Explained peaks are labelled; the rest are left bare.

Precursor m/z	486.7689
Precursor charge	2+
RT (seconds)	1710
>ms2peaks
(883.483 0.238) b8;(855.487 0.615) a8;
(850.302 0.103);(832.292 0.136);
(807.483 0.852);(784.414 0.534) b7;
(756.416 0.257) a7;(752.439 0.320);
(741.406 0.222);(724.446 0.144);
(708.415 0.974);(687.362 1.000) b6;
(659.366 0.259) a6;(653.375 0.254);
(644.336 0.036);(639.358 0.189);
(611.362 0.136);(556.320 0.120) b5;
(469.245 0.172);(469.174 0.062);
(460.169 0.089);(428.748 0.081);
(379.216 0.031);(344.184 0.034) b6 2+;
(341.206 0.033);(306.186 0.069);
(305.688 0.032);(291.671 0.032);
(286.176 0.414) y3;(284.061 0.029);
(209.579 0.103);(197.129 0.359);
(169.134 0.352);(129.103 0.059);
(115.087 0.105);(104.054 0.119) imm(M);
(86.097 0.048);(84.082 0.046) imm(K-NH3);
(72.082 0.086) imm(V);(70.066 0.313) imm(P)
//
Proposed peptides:
  REKAAMPVA [fairly high, 95%]
Modifications: none; Mass error: +1.0 ppm; Matched intensity: 45%; Bonds covered: 4 of 8; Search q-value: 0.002; Species: Homo sapiens; Precursor neutral mass: 971.523 Da; Order not shown by the fragments: R1-A5

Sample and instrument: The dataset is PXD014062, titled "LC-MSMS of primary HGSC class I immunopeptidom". The sample under study is from Homo sapiens. Protease: none. Spectrometer: Q Exactive HF.